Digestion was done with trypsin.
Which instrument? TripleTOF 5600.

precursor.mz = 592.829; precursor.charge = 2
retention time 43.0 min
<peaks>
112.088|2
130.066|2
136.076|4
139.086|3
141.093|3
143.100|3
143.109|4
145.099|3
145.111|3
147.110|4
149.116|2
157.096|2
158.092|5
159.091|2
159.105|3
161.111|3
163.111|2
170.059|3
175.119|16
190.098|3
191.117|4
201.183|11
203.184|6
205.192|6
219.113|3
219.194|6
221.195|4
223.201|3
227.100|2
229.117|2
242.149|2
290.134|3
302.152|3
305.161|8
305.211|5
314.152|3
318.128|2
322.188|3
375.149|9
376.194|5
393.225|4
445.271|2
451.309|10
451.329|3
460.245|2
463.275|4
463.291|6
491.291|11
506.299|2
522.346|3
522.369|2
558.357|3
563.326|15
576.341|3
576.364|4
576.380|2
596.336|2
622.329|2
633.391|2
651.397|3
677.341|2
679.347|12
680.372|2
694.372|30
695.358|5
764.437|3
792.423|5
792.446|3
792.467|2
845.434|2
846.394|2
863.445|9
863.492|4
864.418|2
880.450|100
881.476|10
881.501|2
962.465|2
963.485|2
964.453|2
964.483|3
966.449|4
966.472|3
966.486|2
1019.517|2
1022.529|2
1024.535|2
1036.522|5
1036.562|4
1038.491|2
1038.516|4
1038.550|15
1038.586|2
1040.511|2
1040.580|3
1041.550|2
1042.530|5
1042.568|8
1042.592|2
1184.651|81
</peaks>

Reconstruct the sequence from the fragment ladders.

The precursor at m/z 592.829, charge 2+, has a neutral mass of 1183.643 Da.

y series, read from the C-terminus, starting from water plus a proton (19.018):
y1 175.119: +156.101 = R
y2 322.188: +147.069 = F
y3 393.225: +71.037 = A
y4 506.299: +113.074 = L/I
y5 563.326: +57.027 = G
y6 694.372: +131.046 = M
From the final y ion to the full peptide (MH+): 490.28 = W with the terminal +304.21

b ladder, starting at 1.007 for a proton, read from the N-terminus:
b1 491.291: +490.284 = W with the terminal +304.21
b2 622.329: +131.038 = M
b3 679.347: +57.018 = G
b4 792.446: +113.099 = L/I
b5 863.492: +71.046 = A
Difference between MH+ less water and the last b ion: 303.15 = a mass that would fit M(+15.99) + R

The peptide comes out as (itraq8)-WMGIAFR, calculated mass 1183.648 Da. Caveat: nothing in these steps tells L from I.

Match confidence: very strong
Annotation: immonium R-NH3 112.088, y1-NH3 158.092, immonium W 159.091, y1 175.119, internal-GIA 242.149, internal-MGI 302.152, y2-NH3 305.161, intact tag 305.211, y2 322.188, y3-NH3 376.194, y3 393.225, a1 463.291, b1 491.291, y4 506.299, y5 563.326, b2 622.329, y6-NH3 677.341, b3 679.347, y6 694.372, a4 764.437, b4 792.446, b5 863.492, precursor 1184.651